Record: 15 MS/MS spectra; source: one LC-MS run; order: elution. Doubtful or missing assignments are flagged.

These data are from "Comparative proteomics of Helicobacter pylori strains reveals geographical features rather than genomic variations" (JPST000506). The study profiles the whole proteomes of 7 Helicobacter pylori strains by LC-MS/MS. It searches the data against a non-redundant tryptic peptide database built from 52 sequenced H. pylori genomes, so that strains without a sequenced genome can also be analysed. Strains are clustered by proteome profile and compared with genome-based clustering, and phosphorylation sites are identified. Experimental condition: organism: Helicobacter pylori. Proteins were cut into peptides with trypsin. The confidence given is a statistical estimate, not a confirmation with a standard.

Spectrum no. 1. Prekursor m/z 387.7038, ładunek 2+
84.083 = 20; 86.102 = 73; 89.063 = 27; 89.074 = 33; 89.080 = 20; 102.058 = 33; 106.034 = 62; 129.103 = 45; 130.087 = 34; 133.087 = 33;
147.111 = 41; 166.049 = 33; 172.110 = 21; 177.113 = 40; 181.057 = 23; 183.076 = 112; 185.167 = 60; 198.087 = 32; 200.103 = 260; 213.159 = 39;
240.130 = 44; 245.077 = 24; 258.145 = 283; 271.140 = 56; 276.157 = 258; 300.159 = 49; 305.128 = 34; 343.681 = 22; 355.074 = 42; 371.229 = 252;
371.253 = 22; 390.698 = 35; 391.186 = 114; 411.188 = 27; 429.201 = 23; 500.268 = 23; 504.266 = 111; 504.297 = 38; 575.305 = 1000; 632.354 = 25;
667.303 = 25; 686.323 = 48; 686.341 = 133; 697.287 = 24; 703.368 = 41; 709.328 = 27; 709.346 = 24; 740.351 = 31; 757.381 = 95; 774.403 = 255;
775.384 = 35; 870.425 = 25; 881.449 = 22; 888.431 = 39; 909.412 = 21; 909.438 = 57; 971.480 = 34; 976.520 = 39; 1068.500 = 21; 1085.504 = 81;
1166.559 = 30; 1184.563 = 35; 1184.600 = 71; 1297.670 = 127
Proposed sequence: AQALDEK
Certainty: 0.99
Formula: C32H55N9O13; Precursor mass error: +1.4 ppm; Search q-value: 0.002; Neutral mass: 773.393 Da
Fragment annotation: 575.31 (y5), 258.15 (y2-H2O), 200.10 (b2), 276.16 (y2), 774.40 (p), 686.34 (y6-NH3), 391.19 (y3), 183.08 (b2-NH3), 504.27 (y4), 271.14 (b3), 129.10 (y1-H2O), 703.37 (y6), 147.11 (y1), 130.09 (y1-NH3), 245.08 (int(DE)), 429.20 (int(ALDE)), 172.11 (a2)

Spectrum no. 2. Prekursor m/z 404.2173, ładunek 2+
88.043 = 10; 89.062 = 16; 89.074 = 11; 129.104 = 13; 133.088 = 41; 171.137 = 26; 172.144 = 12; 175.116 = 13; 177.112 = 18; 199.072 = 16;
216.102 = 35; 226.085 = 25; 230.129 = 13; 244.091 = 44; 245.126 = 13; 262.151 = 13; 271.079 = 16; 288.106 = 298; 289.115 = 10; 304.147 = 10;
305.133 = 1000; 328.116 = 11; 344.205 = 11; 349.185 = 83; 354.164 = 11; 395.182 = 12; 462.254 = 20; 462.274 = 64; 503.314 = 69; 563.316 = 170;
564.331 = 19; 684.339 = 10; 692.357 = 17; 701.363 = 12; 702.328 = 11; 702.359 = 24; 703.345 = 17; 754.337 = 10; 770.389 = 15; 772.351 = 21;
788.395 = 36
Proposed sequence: none found
Neutral mass: 806.420 Da

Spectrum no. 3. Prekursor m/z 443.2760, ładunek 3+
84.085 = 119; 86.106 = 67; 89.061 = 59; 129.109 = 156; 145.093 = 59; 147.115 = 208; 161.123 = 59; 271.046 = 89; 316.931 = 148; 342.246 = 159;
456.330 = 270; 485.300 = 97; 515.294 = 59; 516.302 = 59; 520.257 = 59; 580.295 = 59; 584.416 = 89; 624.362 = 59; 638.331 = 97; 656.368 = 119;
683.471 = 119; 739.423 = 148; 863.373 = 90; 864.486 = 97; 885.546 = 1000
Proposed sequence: none found
Neutral mass: 1326.806 Da

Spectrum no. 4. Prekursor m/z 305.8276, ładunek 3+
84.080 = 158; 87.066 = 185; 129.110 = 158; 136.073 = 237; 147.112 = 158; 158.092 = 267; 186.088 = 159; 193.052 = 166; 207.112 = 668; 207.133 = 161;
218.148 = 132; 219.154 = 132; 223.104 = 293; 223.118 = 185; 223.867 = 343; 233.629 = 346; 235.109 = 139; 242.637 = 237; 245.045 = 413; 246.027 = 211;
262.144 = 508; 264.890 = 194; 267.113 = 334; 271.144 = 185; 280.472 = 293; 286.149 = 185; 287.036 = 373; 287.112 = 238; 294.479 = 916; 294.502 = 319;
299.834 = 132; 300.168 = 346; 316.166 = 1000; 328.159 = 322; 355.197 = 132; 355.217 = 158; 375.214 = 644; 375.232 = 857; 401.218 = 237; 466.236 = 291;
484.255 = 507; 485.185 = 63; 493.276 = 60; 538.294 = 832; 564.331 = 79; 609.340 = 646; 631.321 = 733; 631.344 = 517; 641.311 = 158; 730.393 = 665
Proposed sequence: NAVFEHAK
Certainty: 0.99
Formula: C41H62N12O12; Precursor mass error: -0.0 ppm; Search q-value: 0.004; Neutral mass: 914.461 Da
Fragment annotation: 316.17 (y5++), 631.32 (y5), 730.39 (y6), 484.26 (y4), 466.24 (y4-H2O), 158.09 (a2), 401.22 (y7++), 186.09 (b2), 84.08 (K-NH3 immonium), 147.11 (y1), 218.15 (y2)

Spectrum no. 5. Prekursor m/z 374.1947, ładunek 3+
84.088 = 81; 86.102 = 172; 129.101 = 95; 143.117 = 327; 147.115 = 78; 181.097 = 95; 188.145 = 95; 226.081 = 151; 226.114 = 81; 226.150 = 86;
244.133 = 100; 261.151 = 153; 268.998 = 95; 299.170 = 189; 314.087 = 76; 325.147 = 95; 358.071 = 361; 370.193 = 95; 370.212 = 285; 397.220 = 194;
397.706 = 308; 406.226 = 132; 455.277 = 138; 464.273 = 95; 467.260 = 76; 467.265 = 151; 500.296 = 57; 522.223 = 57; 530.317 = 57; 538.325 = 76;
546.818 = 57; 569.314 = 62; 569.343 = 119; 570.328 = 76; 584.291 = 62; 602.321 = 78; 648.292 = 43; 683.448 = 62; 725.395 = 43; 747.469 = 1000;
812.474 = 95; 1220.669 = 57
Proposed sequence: none found
Neutral mass: 1119.562 Da

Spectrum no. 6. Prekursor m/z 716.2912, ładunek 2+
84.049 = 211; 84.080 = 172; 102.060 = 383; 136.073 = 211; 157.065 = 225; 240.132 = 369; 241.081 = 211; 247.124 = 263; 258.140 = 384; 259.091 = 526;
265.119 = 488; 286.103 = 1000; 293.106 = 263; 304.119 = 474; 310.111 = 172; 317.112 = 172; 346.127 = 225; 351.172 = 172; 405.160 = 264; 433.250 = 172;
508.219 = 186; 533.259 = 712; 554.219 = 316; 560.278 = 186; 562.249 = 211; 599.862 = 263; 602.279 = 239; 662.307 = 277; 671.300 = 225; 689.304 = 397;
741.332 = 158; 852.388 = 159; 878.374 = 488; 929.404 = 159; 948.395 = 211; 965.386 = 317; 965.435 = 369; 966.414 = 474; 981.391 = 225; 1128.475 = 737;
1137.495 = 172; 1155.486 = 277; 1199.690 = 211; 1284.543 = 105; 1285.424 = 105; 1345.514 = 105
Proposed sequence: SSEYSSEEKQEE
Certainty: 0.99
Formula: C57H86N14O29; Precursor mass error: -0.5 ppm; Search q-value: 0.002; Neutral mass: 1430.568 Da
Fragment annotation: 286.10 (b3-H2O), 1128.48 (y9), 533.26 (y4), 259.09 (y2-H2O), 878.37 (y7), 304.12 (b3), 554.22 (b5), 662.31 (y5), 1155.49 (b10), 405.16 (y3), 346.13 (int(SEE)), 136.07 (Y immonium), 948.40 (y8-NH3), 84.08 (K-NH3 immonium), 1137.50 (b10-H2O), 1284.54 (b11)

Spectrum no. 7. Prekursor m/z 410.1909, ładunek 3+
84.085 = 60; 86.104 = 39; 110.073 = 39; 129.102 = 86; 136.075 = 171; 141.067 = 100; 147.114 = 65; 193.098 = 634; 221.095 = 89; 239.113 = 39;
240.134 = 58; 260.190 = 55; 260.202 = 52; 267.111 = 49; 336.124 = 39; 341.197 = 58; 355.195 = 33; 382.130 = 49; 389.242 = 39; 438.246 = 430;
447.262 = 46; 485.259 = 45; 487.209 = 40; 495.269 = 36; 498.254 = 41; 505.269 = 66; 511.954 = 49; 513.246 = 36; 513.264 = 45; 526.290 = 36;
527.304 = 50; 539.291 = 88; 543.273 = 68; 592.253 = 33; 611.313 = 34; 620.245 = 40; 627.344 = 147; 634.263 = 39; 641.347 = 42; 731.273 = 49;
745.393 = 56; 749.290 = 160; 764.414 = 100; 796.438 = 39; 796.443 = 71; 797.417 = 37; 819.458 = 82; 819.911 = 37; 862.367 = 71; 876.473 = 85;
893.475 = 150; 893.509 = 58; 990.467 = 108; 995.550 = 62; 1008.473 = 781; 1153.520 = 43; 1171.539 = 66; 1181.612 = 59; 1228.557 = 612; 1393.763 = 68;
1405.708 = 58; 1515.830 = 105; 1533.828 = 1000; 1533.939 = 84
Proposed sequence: GYDEHTHELK
Certainty: 0.99
Formula: C53H77N15O19; Precursor mass error: -0.9 ppm; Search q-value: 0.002; Neutral mass: 1227.551 Da
Fragment annotation: 1008.47 (y8), 193.10 (a2), 136.08 (Y immonium), 627.34 (y5), 990.47 (y8-H2O), 764.41 (y6), 221.10 (b2), 129.10 (y1-H2O), 1171.54 (y9), 147.11 (y1), 260.20 (y2), 1153.52 (y9-H2O), 389.24 (y3), 336.12 (b3), 110.07 (H immonium), 526.29 (y4)

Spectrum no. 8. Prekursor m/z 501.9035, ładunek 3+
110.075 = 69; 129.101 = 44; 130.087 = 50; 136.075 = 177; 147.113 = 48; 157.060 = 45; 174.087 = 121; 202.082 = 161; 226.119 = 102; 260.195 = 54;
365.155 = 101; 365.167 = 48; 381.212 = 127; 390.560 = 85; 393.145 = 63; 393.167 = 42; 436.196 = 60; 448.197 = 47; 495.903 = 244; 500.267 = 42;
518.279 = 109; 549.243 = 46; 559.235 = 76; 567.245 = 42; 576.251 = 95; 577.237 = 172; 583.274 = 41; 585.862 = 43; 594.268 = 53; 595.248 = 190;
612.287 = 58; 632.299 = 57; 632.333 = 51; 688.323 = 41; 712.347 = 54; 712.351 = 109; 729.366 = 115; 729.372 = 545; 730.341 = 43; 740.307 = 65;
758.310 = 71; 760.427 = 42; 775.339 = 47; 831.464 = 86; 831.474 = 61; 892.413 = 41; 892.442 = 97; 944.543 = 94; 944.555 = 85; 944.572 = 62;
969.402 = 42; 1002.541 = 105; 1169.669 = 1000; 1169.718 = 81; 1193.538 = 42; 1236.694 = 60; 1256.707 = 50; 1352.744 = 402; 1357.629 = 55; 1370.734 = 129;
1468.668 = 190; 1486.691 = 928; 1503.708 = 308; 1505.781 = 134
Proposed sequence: QSGHTTYPNHSFK
Certainty: 0.99
Formula: C66H94N20O21; Precursor mass error: -1.0 ppm; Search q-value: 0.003; Neutral mass: 1502.689 Da
Fragment annotation: 1503.71 (p), 495.90 (p-H2O+++), 595.25 (b6-NH3), 136.08 (Y immonium), 381.21 (y3), 729.37 (y6), 518.28 (y4), 892.44 (y7), 758.31 (b7-NH3), 393.15 (b4-NH3), 436.20 (int(PNHS)), 1357.63 (y12-H2O), 712.35 (y6-NH3), 594.27 (b6-H2O), 130.09 (y1-NH3), 147.11 (y1), 775.34 (b7), 129.10 (y1-H2O), 969.40 (b9-NH3), 500.27 (y4-H2O), 688.32 (y12++)

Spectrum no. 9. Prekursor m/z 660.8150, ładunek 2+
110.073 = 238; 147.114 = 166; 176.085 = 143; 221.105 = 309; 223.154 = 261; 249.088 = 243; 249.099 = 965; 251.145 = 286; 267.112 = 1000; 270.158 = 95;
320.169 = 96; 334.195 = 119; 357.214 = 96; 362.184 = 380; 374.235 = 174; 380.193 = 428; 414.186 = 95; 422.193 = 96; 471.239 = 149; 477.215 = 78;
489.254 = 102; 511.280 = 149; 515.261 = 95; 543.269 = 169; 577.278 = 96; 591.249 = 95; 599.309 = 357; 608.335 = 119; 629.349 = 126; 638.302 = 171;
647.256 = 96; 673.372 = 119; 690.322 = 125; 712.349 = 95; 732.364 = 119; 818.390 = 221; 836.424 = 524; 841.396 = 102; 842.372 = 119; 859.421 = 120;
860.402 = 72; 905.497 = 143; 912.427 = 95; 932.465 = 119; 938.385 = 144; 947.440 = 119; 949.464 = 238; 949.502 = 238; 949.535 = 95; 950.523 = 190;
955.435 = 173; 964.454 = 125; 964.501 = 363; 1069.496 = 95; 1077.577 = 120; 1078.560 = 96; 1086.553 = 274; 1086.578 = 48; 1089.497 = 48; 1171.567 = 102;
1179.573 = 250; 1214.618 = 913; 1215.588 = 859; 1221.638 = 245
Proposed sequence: no peptide assigned
Neutral mass: 1319.615 Da

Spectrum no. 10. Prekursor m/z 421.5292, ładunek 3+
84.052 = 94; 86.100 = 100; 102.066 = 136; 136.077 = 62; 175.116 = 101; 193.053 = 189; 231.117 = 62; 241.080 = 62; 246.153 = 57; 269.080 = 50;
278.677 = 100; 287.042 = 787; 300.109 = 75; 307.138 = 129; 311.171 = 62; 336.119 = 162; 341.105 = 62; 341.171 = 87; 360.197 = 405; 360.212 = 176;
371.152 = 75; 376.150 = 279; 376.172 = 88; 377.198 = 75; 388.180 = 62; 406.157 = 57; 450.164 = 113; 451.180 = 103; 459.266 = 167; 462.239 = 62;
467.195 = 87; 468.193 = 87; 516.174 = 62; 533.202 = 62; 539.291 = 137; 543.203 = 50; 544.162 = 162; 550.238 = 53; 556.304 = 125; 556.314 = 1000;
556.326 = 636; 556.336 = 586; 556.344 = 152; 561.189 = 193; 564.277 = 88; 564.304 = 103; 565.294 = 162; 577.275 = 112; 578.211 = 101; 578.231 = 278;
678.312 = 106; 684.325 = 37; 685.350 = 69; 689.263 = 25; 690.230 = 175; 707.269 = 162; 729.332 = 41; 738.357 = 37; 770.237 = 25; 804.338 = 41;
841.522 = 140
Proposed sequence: YGDNQEPVNAR
Certainty: 0.99
Formula: C52H79N17O20; Precursor mass error: -2.3 ppm; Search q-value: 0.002; Neutral mass: 1261.566 Da
Fragment annotation: 556.33 (y5), 360.20 (y3), 561.19 (b5-NH3), 690.23 (b6-NH3), 459.27 (y4), 707.27 (b6), 336.12 (b3), 539.29 (y5-NH3), 450.16 (b4), 175.12 (y1), 578.21 (b5), 685.35 (y6), 136.08 (Y immonium), 311.17 (int(PVN)), 246.15 (y2), 689.26 (b6-H2O)

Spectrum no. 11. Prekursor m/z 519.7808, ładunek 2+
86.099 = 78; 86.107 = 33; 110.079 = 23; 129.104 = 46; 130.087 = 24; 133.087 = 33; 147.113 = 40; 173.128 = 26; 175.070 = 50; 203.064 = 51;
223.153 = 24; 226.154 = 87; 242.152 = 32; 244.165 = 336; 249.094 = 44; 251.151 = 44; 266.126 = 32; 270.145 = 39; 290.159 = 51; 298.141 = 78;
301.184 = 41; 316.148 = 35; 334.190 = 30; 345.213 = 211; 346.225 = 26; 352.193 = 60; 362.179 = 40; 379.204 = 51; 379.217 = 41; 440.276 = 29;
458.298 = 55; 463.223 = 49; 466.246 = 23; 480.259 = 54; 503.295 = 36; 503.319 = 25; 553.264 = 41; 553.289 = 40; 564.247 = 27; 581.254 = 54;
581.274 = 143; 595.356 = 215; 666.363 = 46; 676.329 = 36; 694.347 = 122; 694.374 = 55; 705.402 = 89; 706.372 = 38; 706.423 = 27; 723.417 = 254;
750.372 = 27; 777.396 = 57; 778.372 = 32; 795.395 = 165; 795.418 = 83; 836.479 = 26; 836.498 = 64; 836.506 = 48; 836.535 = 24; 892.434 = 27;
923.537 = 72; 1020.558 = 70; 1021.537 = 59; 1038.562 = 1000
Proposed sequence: DSIQHITPK
Certainty: 0.99
Formula: C45H75N13O15; Precursor mass error: -3.4 ppm; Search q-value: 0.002; Neutral mass: 1037.547 Da
Fragment annotation: 1038.56 (p), 244.17 (y2), 723.42 (y6), 595.36 (y5), 345.21 (y3), 795.40 (b7), 581.27 (b5), 694.35 (b6), 705.40 (y6-H2O), 226.15 (y2-H2O), 298.14 (b3-H2O), 86.10 (L/I immonium), 923.54 (y8), 836.50 (y7), 777.40 (b7-H2O), 458.30 (y4), 480.26 (int(QHIT)), 203.06 (b2), 175.07 (a2), 129.10 (y1-H2O), 251.15 (int(HI)), 147.11 (y1), 676.33 (b6-H2O), 316.15 (b3), 266.13 (int(QH)), 242.15 (int(IQ)), 778.37 (b7-NH3), 564.25 (b5-NH3), 130.09 (y1-NH3), 223.15 (int(HI-CO))

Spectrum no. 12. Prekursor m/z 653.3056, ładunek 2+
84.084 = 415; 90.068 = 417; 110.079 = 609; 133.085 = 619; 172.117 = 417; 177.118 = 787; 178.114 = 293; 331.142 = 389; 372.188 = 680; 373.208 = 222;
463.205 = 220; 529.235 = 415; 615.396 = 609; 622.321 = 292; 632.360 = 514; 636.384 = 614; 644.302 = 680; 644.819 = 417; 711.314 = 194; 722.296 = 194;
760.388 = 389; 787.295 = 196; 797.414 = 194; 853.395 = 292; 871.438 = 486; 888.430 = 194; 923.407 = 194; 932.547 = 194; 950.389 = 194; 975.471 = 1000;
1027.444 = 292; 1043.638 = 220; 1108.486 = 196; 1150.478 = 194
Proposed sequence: QAMSQEEIQNK
Certainty: 0.60
Neutral mass: 1304.597 Da
Fragment annotation: 975.47 (y8), 372.19 (y3-NH3), 644.30 (p-H2O++), 331.14 (b3), 760.39 (y6), 1027.44 (b9-H2O), 787.30 (b7-NH3), 888.43 (y7)

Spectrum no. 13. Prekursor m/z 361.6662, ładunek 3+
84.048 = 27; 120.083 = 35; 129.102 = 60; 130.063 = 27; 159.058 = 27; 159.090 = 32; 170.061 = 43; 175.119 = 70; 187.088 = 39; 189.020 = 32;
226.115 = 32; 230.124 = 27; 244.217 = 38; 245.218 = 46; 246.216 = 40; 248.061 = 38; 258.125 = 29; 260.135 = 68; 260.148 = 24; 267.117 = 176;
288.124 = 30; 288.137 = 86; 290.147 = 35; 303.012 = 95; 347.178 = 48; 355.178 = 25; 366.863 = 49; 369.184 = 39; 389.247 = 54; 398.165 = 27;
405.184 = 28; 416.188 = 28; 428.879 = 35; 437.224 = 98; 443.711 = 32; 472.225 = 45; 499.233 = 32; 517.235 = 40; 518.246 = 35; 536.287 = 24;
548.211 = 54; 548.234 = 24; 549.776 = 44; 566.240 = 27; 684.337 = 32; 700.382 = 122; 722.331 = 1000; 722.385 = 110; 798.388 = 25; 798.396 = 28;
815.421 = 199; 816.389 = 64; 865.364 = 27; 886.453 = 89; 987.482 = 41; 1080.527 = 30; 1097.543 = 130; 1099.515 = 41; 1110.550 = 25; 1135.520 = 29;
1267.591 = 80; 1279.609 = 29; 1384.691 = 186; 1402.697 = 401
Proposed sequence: unassigned
Neutral mass: 1081.977 Da

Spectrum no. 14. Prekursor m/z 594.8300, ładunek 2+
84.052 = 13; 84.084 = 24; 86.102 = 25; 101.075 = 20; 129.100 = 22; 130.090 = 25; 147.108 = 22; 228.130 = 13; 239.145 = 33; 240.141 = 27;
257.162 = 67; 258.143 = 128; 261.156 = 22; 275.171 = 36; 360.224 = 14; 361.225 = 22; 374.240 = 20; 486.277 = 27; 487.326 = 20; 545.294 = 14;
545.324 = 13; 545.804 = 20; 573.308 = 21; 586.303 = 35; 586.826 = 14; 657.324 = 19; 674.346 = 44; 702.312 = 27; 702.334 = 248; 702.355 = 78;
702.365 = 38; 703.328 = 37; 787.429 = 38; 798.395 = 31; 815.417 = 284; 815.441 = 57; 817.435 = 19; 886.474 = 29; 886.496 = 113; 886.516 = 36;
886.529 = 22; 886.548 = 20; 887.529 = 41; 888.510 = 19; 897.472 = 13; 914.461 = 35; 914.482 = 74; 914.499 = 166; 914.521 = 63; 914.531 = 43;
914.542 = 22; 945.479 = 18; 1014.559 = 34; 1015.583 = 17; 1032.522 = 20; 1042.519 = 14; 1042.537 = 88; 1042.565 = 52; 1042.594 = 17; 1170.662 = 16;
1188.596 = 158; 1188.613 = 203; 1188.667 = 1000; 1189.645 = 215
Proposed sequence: RVTESELVQK
Certainty: 0.99
Formula: C50H89N15O18; Precursor mass error: -4.7 ppm; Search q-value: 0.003; Neutral mass: 1187.645 Da
Fragment annotation: 1188.67 (p), 815.42 (b7), 702.33 (b6), 914.50 (b8), 258.14 (y2-NH3), 257.16 (y2-H2O), 1042.57 (b9), 674.35 (a6), 275.17 (y2), 1014.56 (y9-H2O), 798.40 (b7-NH3), 486.28 (b4), 573.31 (b5), 374.24 (y3), 487.33 (y4), 897.47 (b8-NH3)

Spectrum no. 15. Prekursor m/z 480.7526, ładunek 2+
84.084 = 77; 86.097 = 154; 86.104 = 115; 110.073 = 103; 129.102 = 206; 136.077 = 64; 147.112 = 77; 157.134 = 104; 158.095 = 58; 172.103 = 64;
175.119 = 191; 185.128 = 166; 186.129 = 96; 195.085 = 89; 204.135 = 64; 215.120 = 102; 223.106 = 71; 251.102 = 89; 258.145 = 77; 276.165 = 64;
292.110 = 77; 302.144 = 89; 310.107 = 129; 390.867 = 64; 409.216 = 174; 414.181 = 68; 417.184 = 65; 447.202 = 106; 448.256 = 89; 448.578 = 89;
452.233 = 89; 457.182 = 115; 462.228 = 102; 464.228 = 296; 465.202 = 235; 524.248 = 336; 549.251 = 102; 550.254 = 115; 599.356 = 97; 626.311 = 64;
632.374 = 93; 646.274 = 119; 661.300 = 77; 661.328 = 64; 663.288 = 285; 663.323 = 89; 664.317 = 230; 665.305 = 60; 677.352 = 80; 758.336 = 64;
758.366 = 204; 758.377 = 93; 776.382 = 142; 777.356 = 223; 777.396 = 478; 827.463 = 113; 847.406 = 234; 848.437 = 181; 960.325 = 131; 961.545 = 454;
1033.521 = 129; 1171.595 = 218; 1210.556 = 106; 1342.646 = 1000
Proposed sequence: LALNSGEEK
Certainty: 0.99
Formula: C40H69N11O16; Precursor mass error: -1.8 ppm; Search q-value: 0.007; Neutral mass: 959.491 Da
Fragment annotation: 663.29 (y6), 847.41 (y8), 129.10 (y1-H2O), 758.37 (y7-H2O), 185.13 (b2), 86.10 (L/I immonium), 776.38 (y7), 646.27 (y6-NH3), 157.13 (a2), 462.23 (y4), 549.25 (y5), 147.11 (y1), 258.15 (y2-H2O)